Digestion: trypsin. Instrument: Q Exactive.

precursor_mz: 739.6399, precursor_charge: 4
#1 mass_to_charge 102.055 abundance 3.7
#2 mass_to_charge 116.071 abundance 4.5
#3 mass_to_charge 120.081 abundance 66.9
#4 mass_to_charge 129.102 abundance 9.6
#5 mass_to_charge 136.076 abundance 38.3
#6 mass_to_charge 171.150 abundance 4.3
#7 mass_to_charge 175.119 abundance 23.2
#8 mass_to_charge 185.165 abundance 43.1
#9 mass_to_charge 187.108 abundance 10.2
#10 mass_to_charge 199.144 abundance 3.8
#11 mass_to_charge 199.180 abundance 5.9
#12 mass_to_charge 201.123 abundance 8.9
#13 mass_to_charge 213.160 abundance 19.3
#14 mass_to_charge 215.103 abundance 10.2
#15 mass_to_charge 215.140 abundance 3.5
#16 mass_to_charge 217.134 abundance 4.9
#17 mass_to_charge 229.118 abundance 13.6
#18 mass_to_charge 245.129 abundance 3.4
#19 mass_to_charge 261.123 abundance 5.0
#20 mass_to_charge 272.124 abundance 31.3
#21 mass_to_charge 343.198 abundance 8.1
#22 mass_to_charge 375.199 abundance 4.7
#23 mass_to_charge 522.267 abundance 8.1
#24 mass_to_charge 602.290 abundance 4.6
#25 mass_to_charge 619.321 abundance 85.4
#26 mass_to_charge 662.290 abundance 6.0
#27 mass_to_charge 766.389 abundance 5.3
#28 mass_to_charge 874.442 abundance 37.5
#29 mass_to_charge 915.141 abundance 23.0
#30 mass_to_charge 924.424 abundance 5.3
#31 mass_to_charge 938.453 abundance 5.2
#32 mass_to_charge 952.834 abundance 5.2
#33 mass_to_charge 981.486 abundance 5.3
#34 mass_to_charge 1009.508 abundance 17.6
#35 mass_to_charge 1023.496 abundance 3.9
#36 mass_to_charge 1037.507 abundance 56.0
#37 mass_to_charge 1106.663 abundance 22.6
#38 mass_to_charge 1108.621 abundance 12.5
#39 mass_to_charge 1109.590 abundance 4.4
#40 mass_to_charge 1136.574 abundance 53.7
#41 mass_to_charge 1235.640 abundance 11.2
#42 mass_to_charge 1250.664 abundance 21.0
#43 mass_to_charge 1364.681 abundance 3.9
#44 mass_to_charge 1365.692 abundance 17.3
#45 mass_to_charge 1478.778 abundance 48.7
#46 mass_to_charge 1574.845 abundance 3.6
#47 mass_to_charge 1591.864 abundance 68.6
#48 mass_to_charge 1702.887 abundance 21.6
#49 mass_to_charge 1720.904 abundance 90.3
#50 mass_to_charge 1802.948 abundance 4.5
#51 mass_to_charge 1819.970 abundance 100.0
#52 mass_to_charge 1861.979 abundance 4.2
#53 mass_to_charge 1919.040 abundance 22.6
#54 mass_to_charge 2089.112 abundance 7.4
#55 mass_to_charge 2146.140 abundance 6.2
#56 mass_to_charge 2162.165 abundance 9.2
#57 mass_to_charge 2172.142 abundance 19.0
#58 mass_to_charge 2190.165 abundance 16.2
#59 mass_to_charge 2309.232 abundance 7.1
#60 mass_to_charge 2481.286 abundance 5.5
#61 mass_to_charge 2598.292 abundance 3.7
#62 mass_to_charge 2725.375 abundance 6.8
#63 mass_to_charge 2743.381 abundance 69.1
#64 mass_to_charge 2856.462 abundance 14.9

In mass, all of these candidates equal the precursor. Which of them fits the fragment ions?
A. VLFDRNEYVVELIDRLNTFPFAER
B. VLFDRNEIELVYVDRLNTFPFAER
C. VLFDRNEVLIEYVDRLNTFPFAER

Candidate A.

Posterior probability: 0.99
Annotation: 1819.97 is y15, 1720.90 is y14, 619.32 is y5, 2743.38 is y22, 1591.86 is y13, 120.08 is imm F, 1037.51 is b8, 1136.57 is b9, 1478.78 is y12, 185.17 is a2, 136.08 is imm Y, 874.44 is b7, 175.12 is y1, 915.14 is y22^3+, 1919.04 is y16, 1702.89 is y14-H2O, 1250.66 is y10, 213.16 is b2, 2172.14 is b18-H2O, 1009.51 is a8, 1365.69 is y11, 2190.17 is b18, 2856.46 is y23, 229.12 is VE internal, 1235.64 is b10, 2162.17 is a18, 201.12 is VE-CO internal, 522.27 is y4, 2089.11 is b17, 2725.38 is y22-H2O, 2481.29 is y20, 766.39 is y6, 981.49 is y8, 952.83 is y23^3+, 217.13 is FP-CO internal, 375.20 is y3, 602.29 is y5-NH3, 1802.95 is y15-NH3, 171.15 is VV-CO internal, 1861.98 is b15, 1364.68 is b11, 199.14 is VV internal, 102.06 is imm E, 1574.85 is y13-NH3, 245.13 is FP internal